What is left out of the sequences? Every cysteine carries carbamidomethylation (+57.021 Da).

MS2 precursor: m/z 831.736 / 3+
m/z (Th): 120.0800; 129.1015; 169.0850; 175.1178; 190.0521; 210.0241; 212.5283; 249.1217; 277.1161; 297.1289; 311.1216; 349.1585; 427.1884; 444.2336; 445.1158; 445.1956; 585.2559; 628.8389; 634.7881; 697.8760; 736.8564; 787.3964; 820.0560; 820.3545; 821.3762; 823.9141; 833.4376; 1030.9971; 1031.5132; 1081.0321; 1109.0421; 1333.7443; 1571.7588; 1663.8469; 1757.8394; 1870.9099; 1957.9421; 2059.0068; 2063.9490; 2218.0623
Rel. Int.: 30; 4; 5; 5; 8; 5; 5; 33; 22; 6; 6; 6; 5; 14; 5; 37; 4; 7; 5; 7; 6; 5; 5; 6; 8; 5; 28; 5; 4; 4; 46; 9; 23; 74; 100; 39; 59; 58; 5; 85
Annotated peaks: [(120.0800, "Imm-F"), (249.1217, "a2"), (277.1161, "b2"), (736.8564, "y13²⁺"), (820.3545, "y7"), (1109.0421, "y21²⁺"), (1571.7588, "y14"), (1757.8394, "y16"), (1870.9099, "y17"), (1957.9421, "y18"), (2059.0068, "y19")]
Putative peptide: FEGTTSLGEVRTPGQLSDNNSRQ
Est. probability: 0.90
Modifications: none
Formula: C102H165N33O40
Monoisotopic mass: 2492.1892 Da
Share of listed intensity explained: 53%
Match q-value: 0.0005
Protein's organism: Mus musculus
Order taken from the database: F1-E2, G3-T4, G8-E9, R11-L16, S17-Q23

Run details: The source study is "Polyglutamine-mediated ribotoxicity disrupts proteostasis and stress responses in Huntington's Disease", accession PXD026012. Species listed for the study: Homo sapiens and Mus musculus. The sample: method: HCD, Orbitrap MS/MS peak list (MaxQuant). The enzyme used for digestion was trypsin. Fragments with a clear isotope pattern were recalculated as singly charged ions.